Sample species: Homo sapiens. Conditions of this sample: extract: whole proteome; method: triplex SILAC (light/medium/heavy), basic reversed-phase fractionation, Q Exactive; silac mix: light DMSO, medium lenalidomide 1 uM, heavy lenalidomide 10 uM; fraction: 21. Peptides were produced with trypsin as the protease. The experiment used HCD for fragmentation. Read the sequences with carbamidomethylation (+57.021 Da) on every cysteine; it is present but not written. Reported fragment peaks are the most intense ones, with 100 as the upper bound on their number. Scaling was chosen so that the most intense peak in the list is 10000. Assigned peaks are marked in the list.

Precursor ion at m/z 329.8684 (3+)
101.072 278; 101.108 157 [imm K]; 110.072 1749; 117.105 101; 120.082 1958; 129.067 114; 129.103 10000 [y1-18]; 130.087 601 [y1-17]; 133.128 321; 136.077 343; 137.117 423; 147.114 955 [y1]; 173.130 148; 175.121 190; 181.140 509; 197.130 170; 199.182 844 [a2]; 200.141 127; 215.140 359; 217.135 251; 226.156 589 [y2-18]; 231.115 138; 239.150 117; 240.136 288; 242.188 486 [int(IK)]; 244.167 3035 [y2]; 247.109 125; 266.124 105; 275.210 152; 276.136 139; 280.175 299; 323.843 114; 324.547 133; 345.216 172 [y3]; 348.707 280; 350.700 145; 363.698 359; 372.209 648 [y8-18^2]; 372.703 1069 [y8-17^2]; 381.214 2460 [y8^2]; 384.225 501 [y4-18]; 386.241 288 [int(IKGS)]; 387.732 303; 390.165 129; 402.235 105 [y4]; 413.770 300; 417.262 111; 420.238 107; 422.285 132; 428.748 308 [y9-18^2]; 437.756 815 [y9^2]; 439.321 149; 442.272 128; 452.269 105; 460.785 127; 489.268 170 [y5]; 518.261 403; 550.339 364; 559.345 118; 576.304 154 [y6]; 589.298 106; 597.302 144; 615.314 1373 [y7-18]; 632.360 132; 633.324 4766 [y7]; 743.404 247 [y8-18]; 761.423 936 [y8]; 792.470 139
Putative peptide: IIKGSSGTPK
Confidence: very strong, 99%
Alternatives: none close
Mods: none; Chemical formula: C43H78N12O14; Theoretical neutral mass: 986.5760 Da; Mass error: +7.4 ppm; Explained intensity: 71%; Protein: Cap-specific mRNA (nucleoside-2'-O-)-methyltransferase 1 (CMTR1, Q8N1G2); Residues: 723-732; Protein's organism: Homo sapiens; Measured neutral mass: 986.583 Da; Order not shown by the fragments: none